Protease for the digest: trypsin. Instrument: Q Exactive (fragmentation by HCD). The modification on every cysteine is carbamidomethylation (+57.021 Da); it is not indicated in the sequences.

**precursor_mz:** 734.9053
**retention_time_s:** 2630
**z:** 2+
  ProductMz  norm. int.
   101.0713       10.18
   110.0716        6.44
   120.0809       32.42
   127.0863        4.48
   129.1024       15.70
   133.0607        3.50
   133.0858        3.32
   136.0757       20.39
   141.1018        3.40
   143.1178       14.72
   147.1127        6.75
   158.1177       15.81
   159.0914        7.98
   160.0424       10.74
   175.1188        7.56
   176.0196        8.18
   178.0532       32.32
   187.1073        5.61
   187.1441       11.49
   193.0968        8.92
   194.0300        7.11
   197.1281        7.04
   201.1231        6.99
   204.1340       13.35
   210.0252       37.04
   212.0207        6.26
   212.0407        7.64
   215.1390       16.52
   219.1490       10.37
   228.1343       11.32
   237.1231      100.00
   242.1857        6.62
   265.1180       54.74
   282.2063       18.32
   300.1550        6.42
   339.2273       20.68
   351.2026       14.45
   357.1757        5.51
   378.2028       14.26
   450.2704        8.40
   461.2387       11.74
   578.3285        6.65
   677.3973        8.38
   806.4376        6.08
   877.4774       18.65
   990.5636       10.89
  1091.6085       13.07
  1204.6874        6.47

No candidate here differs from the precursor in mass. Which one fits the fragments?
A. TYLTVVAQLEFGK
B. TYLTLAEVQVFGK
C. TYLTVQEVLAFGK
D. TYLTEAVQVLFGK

Final answer: B, TYLTLAEVQVFGK. b and y ions matched to peaks: 10 for A, 13 for B, 9 for C and 8 for D.

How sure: 99%
What each peak is:
  101.0713 Imm-Q
  120.0809 Imm-F
  129.1024 y1-H2O
  136.0757 Imm-Y
  147.1127 y1
  187.1073 y2-NH3
  187.1441 internal LT-CO
  197.1281 internal LT-H2O
  204.1340 y2
  215.1390 internal LT
  228.1343 internal VQ
  237.1231 a2
  265.1180 b2
  300.1550 internal AEV
  351.2026 y3
  357.1757 internal EVQ
  378.2028 b3
  450.2704 y4
  461.2387 b4-H2O
  578.3285 y5
  677.3973 y6
  806.4376 y7
  877.4774 y8
  990.5636 y9
  1091.6085 y10
  1204.6874 y11